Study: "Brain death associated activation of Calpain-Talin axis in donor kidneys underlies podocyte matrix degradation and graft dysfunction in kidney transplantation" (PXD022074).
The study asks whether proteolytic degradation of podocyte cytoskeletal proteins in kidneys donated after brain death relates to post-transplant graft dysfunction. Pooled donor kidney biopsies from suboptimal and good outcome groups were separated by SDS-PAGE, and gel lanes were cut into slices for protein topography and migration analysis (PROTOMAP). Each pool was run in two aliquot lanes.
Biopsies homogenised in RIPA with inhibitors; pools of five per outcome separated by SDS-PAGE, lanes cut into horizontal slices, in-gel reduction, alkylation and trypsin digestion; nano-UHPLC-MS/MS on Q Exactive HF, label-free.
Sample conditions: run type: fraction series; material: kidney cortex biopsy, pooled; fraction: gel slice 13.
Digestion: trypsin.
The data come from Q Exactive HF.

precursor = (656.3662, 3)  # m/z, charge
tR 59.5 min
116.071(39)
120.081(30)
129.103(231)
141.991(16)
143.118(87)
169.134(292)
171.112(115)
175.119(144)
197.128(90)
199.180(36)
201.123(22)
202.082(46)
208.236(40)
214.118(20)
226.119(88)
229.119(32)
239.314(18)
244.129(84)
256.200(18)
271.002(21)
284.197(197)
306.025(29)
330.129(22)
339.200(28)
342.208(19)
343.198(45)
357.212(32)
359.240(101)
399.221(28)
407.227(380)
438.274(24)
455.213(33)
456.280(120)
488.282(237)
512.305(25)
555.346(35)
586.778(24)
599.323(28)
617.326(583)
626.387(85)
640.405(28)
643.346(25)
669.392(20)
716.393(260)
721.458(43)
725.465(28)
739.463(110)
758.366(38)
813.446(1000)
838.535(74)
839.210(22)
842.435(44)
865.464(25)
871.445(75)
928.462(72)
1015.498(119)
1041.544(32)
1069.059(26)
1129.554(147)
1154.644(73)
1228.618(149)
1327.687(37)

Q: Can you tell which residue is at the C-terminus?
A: Arginine, symbol R.

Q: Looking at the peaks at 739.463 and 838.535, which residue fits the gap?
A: The spacing comes out at 99.072. That corresponds to valine (V), residue mass 99.068.

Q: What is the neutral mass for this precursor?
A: Take the m/z, subtract 1.00728, multiply what remains by 3, and you get 1966.077 Da.

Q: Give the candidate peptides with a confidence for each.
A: LGILDKVVNSDPVEEAIR (99%)

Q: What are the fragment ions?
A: 143.118 = a2 | 169.134 = int. PV-CO | 171.112 = b2 | 175.119 = y1 | 197.128 = int. PV | 201.123 = int. LD-CO | 202.082 = int. NS | 214.118 = int. VN | 229.119 = int. LD | 244.129 = int. DK | 256.200 = a3 | 284.197 = b3 | 330.129 = int. EEA | 342.208 = y3-NH3 | 343.198 = int. DKV | 357.212 = int. LDK | 359.240 = y3 | 399.221 = int. GILD | 407.227 = y7^2 | 455.213 = int. PVEE | 456.280 = int. LDKV | 488.282 = y4 | 512.305 = b5 | 599.323 = y5-H2O | 617.326 = y5 | 640.405 = b6 | 716.393 = y6 | 721.458 = b7-H2O | 739.463 = b7 | 813.446 = y7 | 838.535 = b8 | 842.435 = y15^2 | 928.462 = y8 | 1015.498 = y9 | 1129.554 = y10 | 1154.644 = b11 | 1228.618 = y11 | 1327.687 = y12